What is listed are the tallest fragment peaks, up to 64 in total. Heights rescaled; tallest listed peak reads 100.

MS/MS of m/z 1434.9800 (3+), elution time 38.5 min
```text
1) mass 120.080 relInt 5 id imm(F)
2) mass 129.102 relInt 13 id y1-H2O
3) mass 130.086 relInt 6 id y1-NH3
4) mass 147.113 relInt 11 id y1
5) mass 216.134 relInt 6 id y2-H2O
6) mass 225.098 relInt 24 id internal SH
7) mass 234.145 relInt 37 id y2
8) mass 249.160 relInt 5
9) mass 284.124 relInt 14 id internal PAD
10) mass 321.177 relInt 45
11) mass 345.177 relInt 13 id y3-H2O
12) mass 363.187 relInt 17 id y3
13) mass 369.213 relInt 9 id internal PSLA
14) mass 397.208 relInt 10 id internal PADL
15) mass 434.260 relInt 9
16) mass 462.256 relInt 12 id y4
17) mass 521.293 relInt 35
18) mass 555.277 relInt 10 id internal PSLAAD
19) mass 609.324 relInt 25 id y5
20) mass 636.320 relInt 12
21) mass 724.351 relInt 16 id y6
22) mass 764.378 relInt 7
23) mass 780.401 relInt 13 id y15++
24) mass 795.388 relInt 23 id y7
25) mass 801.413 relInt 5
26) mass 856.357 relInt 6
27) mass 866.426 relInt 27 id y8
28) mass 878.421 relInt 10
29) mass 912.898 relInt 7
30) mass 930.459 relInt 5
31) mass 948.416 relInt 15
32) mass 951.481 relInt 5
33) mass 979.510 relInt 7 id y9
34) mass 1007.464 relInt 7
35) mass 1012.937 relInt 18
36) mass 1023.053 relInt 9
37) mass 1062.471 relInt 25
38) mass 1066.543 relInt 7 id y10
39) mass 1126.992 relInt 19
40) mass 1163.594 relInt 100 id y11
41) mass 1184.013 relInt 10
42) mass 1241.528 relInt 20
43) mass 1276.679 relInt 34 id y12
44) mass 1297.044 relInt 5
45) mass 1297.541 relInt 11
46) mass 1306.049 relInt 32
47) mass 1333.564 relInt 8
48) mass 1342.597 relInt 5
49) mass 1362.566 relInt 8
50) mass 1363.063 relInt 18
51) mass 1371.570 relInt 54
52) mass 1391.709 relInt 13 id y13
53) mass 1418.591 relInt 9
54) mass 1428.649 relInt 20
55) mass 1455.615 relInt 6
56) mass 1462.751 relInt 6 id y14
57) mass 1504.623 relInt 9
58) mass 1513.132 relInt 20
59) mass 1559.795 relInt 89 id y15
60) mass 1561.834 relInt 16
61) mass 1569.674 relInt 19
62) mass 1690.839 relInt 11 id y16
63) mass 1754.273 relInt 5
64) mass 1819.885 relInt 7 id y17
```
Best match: [+42.0106]-EC[+57.0215]C[+57.0215]EKPLLEKSHC[+57.0215]IAEVENDEMPADLPSLAADFVESK
How sure: high
Backbone bonds with an ion: 17 of 36 | Organism: Homo sapiens

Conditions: Taxonomy: Homo sapiens. The sample: material: blood plasma; clinical group: obesity; extract: undepleted plasma digest. The sample was digested using trypsin. Dissociation method: HCD.